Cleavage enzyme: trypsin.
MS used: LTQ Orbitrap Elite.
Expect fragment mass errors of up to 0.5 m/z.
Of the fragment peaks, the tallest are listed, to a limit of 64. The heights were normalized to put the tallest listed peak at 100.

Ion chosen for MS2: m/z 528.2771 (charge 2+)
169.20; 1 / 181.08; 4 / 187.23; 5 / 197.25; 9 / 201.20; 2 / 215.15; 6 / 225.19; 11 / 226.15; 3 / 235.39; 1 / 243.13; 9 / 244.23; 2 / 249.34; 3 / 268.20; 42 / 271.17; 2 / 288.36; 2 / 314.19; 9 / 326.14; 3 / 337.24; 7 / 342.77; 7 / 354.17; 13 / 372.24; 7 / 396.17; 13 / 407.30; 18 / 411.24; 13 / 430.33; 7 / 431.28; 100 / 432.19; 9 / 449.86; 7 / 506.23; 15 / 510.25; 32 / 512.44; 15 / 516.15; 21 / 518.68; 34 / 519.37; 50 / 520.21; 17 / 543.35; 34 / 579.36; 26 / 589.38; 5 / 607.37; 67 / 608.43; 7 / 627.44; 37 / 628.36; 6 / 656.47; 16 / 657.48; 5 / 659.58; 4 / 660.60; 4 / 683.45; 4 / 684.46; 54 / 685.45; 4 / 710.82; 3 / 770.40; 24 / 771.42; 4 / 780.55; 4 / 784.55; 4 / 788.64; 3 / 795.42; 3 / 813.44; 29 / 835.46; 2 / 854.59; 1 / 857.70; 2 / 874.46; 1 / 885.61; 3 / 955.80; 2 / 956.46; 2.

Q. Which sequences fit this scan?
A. ELEGPVYSR[Label:13C(6)] [0.99]

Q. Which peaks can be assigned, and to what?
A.
- 431.28: y3
- 607.37: b6-18
- 684.46: y6
- 519.37: precursor-18^2+
- 268.20: y2
- 627.44: y5
- 813.44: y7
- 770.40: b7-18
- 407.30: y7^2+
- 354.17: b3-18
- 411.24: b4-18
- 225.19: b2-18
- 314.19: y5^2+
- 243.13: b2
- 432.19: y3 isotope
- 608.43: b6-18 isotope
- 372.24: b3
- 342.77: y6^2+
- 215.15: a2
- 628.36: y5 isotope
- 771.42: b7-18 isotope
- 685.45: y6 isotope
- 181.08: y1
- 795.42: y7-18

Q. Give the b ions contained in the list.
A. b2 and b3.